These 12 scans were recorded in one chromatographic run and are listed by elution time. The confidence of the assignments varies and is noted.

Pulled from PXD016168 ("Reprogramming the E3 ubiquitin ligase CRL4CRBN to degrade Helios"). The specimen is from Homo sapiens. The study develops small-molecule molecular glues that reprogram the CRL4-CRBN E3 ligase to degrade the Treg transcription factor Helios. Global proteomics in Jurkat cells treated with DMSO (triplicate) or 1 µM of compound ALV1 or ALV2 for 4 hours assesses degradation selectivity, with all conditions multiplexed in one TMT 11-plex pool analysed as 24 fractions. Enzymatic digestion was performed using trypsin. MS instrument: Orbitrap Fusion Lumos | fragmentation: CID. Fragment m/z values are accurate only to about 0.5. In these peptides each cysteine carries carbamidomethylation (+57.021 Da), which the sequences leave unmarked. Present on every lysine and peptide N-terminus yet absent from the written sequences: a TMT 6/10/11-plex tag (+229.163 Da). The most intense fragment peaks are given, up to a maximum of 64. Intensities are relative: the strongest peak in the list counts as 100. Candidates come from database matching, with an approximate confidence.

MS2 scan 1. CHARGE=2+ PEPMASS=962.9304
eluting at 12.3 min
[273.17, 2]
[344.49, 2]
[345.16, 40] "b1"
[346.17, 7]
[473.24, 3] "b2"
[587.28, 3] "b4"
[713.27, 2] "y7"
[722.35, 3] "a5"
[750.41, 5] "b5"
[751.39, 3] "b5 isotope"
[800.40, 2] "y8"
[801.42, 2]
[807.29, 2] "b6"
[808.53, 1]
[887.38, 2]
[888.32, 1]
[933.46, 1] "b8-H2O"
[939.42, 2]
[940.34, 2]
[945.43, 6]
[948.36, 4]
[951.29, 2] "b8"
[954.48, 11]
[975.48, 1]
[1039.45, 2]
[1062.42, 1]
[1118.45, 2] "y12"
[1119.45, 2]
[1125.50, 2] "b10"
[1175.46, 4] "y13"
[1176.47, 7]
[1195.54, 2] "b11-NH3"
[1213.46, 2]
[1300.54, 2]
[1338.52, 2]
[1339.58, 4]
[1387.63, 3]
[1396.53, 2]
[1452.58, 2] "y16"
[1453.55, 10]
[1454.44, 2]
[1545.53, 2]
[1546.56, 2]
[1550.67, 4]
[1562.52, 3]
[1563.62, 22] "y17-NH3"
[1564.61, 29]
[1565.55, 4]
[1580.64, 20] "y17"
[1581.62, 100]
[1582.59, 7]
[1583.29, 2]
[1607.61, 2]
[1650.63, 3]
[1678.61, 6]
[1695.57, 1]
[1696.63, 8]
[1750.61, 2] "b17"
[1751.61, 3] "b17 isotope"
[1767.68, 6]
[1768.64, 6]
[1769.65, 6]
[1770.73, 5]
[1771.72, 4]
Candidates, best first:
* N(deam)QGGYGGSSSSSSYGSGR, probability 0.95
PTMs: deamidation on N1 | Elemental formula: C74[13C]4H118N23[15N]O33 | Bond coverage: 9 of 17 | Precursor neutral mass: 1923.846 Da

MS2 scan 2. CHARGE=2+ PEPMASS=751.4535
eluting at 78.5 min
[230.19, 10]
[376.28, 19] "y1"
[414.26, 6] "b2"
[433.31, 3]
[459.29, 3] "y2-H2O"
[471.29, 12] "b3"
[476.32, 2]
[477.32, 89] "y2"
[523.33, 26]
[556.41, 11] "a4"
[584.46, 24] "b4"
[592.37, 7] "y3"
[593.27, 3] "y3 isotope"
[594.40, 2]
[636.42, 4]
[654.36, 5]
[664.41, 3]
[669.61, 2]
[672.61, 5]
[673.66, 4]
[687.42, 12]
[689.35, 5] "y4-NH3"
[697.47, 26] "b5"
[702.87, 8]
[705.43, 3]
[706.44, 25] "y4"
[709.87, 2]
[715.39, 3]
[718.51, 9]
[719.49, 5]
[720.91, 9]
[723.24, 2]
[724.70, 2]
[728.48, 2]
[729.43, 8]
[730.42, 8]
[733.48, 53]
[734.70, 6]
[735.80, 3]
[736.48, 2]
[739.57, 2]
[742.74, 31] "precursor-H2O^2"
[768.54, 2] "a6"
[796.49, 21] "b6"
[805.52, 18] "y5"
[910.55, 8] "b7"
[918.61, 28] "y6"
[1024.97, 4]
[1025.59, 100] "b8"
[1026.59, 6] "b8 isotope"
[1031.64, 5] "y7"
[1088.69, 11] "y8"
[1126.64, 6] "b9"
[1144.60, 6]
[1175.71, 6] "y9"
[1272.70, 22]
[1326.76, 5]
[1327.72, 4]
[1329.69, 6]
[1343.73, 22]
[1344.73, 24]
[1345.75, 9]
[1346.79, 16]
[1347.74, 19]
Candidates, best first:
* PSGILVNDTK, probability 0.99
PTMs: only the fixed ones | Elemental formula: C61[13C]8H118N14[15N]2O20 | Bond coverage: 9 of 9 | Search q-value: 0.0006 | Source protein: Zinc finger CCHC domain-containing protein 8 (ZCCHC8, Q6NZY4) | Protein positions: 80-89 | Precursor neutral mass: 1500.892 Da

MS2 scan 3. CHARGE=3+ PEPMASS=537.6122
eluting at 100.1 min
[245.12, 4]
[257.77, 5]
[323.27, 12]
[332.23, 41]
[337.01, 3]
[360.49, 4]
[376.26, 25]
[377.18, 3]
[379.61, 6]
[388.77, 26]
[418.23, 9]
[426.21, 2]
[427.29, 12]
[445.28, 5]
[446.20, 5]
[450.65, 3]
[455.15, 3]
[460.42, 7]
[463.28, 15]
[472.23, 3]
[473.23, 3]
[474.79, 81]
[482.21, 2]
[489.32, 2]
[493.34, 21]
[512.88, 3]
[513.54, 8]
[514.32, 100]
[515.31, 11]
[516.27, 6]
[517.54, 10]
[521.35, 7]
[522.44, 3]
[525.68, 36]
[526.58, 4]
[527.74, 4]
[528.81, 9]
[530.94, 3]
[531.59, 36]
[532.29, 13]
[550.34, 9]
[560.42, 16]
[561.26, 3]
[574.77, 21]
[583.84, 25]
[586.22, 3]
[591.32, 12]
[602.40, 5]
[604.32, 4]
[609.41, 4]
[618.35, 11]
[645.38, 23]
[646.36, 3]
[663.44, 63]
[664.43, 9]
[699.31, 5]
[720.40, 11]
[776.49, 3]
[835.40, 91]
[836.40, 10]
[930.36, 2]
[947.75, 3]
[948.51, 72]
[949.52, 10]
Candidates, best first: no peptide assigned
Precursor neutral mass: 1609.815 Da

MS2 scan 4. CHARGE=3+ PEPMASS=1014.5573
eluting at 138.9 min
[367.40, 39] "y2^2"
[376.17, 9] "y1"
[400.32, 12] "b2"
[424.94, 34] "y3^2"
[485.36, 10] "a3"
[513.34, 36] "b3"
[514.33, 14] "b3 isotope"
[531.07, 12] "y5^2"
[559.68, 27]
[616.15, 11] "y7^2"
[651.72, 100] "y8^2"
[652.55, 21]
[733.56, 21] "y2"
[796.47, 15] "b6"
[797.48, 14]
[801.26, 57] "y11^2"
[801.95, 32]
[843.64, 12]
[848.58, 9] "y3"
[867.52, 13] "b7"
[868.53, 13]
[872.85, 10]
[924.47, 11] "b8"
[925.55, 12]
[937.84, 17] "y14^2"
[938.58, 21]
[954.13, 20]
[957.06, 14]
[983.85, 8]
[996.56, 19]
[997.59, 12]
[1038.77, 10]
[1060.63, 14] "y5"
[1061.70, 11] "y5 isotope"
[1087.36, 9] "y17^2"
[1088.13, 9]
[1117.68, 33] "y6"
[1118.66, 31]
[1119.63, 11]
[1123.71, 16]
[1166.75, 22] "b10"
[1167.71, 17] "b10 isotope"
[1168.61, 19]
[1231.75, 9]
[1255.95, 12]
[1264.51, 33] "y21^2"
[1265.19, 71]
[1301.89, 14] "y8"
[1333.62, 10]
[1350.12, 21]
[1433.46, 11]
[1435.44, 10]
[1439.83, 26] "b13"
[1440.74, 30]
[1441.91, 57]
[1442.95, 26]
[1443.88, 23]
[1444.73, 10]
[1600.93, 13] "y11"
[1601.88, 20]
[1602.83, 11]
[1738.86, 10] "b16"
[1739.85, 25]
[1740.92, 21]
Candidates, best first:
* LGLPGEAGLEGSEPSDALGPDDKK isolated at M+2, probability 0.99
PTMs: only the fixed ones | Elemental formula: C124[13C]12H222N29[15N]3O45 | Bond coverage: 14 of 23 | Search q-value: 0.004 | Source protein: Histone-lysine N-methyltransferase 2D (KMT2D, O14686) | Protein positions: 1618-1641 | Precursor neutral mass: 3040.650 Da (M+2 peak)

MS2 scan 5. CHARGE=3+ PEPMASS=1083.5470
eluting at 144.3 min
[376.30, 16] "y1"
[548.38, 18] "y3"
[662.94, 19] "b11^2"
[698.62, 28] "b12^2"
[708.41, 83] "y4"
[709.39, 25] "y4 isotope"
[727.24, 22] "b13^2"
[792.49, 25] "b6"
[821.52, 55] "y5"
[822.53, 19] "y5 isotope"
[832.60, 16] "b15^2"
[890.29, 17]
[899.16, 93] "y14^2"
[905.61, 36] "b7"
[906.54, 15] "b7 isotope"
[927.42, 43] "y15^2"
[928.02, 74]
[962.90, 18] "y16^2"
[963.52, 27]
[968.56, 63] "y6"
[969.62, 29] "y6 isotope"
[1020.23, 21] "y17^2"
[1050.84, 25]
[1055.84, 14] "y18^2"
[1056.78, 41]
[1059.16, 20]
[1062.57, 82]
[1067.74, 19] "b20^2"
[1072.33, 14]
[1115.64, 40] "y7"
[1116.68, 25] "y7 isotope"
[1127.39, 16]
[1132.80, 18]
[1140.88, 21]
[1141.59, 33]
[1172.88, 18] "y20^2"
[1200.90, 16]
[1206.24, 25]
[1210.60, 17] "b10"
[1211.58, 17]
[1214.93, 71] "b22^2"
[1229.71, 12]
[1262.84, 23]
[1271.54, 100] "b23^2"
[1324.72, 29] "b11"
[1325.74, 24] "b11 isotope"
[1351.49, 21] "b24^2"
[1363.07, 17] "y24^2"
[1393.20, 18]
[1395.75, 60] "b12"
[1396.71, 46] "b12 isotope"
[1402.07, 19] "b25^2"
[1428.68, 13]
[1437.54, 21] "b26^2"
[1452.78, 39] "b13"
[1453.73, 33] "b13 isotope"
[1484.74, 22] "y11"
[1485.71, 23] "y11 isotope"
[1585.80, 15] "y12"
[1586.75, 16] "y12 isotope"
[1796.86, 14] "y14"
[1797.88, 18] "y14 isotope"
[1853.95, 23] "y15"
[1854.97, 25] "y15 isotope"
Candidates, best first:
* HTGPGILSM(ox)ANAGPNTN(-nh3)GSQFFICTAK, probability 0.55
* HTGPGILSM(ox)ANAGPNTNGSQ(-nh3)FFICTAK, probability 0.15
The site of the modification is ambiguous.
Precursor neutral mass: 3247.619 Da

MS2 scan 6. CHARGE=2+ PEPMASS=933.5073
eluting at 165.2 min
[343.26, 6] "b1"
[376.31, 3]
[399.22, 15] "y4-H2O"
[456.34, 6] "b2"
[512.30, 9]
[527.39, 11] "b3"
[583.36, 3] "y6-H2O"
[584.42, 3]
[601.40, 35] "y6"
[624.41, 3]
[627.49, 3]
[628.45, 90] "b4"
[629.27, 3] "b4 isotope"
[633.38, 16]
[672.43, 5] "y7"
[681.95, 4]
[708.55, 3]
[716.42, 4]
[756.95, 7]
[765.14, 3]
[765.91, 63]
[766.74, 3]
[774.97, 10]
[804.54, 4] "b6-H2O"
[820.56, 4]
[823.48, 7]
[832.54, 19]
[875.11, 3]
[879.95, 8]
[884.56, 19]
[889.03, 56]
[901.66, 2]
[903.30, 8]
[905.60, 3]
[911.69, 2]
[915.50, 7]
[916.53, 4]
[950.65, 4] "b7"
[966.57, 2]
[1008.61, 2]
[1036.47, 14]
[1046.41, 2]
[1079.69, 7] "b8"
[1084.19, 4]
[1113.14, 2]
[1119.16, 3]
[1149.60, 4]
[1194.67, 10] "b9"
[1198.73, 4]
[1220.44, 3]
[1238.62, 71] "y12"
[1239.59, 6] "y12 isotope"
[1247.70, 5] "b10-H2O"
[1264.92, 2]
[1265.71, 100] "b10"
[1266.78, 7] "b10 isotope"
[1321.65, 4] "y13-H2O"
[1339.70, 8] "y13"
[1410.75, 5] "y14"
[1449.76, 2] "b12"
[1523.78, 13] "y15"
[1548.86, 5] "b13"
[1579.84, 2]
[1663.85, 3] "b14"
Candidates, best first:
* ILATPPQEDAPSVDIA, probability 0.99
PTMs: only the fixed ones | Elemental formula: C80[13C]4H137N18[15N]O28 | Bond coverage: 11 of 15 | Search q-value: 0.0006 | Source protein: Transketolase (TKT, P29401) | Protein positions: 284-299 | Precursor neutral mass: 1865.000 Da

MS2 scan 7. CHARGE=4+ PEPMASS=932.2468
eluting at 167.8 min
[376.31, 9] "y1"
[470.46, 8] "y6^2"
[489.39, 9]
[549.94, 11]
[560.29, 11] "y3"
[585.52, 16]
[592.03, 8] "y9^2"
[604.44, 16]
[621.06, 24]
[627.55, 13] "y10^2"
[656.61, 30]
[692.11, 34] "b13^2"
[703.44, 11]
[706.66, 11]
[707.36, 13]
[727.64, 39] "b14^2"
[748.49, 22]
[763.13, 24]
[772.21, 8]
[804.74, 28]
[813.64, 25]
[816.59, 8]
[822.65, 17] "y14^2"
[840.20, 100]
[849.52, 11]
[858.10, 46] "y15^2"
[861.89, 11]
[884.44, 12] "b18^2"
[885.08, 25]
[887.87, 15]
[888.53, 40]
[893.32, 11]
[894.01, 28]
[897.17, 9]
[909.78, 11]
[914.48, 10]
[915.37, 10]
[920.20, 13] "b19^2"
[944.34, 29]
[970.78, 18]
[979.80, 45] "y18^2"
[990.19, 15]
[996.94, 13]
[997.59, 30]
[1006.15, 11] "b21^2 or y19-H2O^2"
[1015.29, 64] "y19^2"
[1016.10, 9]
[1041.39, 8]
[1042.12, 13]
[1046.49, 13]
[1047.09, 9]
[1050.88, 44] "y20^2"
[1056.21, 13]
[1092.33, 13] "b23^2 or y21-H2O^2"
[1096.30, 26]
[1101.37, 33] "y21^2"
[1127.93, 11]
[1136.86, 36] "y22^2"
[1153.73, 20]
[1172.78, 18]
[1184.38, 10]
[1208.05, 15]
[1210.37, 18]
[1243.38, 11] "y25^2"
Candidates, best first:
* LAQQQASAAAAAAAATAAATAATTTSAGVSHQNPSK isolated at M+1, probability 0.85
* LAQQQASAAAAAAAATAAATAATTTSAGVSHQN(deam)PSK, probability 0.10
A deamidated peptide is hard to tell from a heavier isotope of the unmodified one.
PTMs: only the fixed ones | Elemental formula: C150[13C]8H264N46[15N]2O55 | Bond coverage: 15 of 35 | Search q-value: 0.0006 | Source protein: F-box-like/WD repeat-containing protein TBL1X (TBL1X, O60907) | Protein positions: 154-189 | Precursor neutral mass: 3724.958 Da (M+1 peak)

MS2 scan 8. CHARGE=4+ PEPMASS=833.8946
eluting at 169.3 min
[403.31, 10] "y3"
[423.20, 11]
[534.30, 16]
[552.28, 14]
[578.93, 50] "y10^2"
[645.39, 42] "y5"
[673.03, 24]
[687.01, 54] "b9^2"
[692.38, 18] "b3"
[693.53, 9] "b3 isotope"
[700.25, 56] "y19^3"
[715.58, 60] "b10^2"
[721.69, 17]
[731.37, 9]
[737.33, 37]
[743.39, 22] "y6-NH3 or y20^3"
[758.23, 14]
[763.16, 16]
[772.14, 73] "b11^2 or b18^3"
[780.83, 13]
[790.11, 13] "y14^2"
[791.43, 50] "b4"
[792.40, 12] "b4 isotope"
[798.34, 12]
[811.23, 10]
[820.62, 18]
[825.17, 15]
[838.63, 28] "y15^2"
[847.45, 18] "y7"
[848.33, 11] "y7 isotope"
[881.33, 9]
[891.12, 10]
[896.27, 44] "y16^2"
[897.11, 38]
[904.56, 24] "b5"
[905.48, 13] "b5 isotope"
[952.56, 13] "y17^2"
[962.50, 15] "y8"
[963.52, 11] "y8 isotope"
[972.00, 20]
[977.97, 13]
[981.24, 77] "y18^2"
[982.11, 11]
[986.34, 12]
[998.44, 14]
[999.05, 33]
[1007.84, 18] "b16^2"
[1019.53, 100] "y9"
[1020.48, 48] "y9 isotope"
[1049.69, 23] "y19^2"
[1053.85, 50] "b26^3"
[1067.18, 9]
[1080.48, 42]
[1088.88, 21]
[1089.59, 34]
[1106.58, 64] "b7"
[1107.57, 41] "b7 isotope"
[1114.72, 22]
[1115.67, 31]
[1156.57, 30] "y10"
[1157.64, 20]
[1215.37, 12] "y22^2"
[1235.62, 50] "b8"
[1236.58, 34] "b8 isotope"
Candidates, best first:
* FWEVISDEHGIDPTGTYHGDSDLQ(deam)LDR, probability 0.95
PTMs: deamidation on Q24 | Elemental formula: C144[13C]4H215N36[15N]O51 | Bond coverage: 18 of 26 | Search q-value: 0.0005 | Source protein: Tubulin beta chain (TUBB, P07437) | Protein positions: 20-46 | Precursor neutral mass: 3331.549 Da

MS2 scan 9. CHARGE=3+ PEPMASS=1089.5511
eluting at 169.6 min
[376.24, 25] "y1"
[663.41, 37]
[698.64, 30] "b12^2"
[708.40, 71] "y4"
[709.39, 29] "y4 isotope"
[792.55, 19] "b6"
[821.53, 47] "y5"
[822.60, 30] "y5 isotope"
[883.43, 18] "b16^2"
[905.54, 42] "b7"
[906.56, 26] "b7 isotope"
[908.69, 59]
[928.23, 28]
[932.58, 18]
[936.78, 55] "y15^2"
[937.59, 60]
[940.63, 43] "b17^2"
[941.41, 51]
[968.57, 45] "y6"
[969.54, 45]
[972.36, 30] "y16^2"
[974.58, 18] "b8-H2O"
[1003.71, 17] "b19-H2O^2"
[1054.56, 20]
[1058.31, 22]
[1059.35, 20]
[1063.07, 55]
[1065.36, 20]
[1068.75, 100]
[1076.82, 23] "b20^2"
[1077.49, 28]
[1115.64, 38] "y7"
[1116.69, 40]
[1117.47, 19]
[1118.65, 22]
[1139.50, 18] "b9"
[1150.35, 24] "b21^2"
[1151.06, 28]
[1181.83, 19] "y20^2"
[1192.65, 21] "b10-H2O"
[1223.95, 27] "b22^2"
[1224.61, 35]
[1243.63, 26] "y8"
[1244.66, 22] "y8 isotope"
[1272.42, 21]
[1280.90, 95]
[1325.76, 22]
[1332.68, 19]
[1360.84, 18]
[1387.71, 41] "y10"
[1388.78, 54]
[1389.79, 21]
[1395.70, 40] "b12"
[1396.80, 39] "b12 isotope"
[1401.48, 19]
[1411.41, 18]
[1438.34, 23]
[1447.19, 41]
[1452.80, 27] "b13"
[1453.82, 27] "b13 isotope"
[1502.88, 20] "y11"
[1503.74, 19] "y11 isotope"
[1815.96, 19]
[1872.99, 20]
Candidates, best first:
* HTGPGILSM(ox)ANAGPNTN(deam)GSQFFICTAK, probability 0.50
* HTGPGILSM(ox)AN(deam)AGPNTNGSQFFICTAK, probability 0.40
The site of the modification is ambiguous.
Source protein: Peptidyl-prolyl cis-trans isomerase A (PPIA, P62937) | Protein positions: 92-118 | Precursor neutral mass: 3265.631 Da

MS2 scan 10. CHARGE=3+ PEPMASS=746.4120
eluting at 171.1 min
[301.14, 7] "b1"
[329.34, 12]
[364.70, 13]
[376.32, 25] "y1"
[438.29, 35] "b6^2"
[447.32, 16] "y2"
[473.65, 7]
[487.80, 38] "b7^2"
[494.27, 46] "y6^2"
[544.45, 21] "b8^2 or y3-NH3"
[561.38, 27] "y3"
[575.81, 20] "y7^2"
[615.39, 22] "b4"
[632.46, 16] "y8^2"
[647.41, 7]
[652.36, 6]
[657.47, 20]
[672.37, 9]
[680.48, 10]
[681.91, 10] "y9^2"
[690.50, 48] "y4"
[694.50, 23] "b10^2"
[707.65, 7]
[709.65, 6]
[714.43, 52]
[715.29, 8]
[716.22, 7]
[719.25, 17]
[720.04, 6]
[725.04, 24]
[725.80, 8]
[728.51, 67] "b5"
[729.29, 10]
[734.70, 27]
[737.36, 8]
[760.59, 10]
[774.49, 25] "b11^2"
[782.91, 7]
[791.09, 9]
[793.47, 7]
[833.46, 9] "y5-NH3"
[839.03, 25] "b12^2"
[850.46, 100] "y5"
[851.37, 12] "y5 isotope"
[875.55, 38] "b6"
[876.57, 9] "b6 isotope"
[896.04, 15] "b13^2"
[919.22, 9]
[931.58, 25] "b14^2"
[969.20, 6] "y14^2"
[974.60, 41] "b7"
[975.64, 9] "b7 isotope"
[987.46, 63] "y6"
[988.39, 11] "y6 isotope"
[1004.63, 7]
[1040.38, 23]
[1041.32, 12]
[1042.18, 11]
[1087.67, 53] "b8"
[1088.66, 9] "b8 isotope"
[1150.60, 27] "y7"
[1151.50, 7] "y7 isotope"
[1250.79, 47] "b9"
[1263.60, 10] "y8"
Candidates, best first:
* ASNLIFVLYHCENAK, probability 0.99
PTMs: only the fixed ones | Elemental formula: C96[13C]8H163N23[15N]2O27S | Bond coverage: 12 of 14 | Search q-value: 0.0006 | Source protein: Multiple inositol polyphosphate phosphatase 1 (MINPP1, Q9UNW1) | Protein positions: 412-426 | Precursor neutral mass: 2236.214 Da

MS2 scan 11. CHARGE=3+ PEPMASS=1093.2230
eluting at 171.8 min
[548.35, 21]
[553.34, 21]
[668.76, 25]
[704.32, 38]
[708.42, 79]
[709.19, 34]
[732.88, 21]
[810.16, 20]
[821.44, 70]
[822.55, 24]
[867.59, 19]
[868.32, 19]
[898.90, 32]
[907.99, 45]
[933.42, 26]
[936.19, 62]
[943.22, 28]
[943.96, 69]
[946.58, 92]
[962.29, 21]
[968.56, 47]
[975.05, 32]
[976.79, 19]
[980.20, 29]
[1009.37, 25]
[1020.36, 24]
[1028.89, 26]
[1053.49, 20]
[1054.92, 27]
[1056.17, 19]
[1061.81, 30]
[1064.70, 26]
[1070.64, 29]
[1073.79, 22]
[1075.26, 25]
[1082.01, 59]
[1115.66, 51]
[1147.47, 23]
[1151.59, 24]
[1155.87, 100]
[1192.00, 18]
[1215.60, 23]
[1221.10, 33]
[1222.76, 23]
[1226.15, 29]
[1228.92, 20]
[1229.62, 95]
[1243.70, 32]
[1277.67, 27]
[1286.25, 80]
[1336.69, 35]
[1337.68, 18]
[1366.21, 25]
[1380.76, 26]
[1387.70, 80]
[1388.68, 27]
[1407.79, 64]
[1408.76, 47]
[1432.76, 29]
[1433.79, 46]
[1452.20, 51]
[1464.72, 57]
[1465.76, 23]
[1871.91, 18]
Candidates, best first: unknown
Precursor neutral mass: 3276.647 Da

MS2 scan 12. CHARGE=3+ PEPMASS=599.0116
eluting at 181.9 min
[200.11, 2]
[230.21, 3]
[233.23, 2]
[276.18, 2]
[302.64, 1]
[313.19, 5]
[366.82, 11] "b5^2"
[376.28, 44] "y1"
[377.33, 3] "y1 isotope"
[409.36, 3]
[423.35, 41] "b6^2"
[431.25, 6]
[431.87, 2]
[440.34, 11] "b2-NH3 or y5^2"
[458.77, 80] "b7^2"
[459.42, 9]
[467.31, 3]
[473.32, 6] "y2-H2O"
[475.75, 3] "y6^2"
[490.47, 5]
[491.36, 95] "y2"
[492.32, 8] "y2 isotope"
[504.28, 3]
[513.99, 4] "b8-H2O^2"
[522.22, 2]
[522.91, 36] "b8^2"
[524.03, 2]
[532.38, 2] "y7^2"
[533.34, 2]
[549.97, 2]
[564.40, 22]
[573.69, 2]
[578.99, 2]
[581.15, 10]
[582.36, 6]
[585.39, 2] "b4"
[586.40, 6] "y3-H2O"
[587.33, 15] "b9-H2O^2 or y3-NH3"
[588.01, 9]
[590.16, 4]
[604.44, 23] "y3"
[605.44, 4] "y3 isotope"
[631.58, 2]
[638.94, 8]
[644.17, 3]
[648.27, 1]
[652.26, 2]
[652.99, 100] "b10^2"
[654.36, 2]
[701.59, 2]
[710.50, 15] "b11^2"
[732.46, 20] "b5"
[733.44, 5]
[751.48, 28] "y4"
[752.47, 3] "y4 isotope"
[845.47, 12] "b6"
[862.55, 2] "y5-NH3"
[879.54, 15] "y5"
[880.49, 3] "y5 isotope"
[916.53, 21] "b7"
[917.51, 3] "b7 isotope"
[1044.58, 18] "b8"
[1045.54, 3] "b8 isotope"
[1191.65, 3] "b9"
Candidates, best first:
* INAGM(ox)LAQFIDK, probability 0.99
PTMs: oxidation on M5 | Elemental formula: C75[13C]8H137N17[15N]2O22S | Bond coverage: 8 of 11 | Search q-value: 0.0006 | Source protein: Replication protein A 14 kDa subunit (RPA3, P35244) | Protein positions: 12-23 | Precursor neutral mass: 1794.013 Da